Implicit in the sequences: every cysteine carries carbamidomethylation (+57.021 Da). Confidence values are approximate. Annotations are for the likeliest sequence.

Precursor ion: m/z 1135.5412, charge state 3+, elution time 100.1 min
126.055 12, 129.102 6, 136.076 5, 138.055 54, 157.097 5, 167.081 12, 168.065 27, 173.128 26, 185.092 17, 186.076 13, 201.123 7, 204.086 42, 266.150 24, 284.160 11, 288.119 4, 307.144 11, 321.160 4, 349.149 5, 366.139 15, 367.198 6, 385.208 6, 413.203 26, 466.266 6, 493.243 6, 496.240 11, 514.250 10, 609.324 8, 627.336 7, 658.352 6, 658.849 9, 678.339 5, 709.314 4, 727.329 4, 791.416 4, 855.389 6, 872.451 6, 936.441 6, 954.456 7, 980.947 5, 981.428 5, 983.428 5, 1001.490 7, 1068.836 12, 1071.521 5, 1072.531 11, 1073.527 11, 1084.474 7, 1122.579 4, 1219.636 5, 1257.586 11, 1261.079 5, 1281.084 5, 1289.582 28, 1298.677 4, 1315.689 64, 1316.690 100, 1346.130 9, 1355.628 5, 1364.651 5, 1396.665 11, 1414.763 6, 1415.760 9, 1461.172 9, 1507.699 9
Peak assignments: no ion series assigned
Ranking: no reliable match

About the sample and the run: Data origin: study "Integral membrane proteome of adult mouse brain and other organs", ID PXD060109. Source species: Mus musculus. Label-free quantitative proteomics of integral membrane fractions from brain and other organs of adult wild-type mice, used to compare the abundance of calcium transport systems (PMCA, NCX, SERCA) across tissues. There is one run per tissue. Sample details: genotype: wild type; material: skeletal muscle; extract: integral membrane fraction (carbonate-extracted); time: adult. Protein cleavage by trypsin.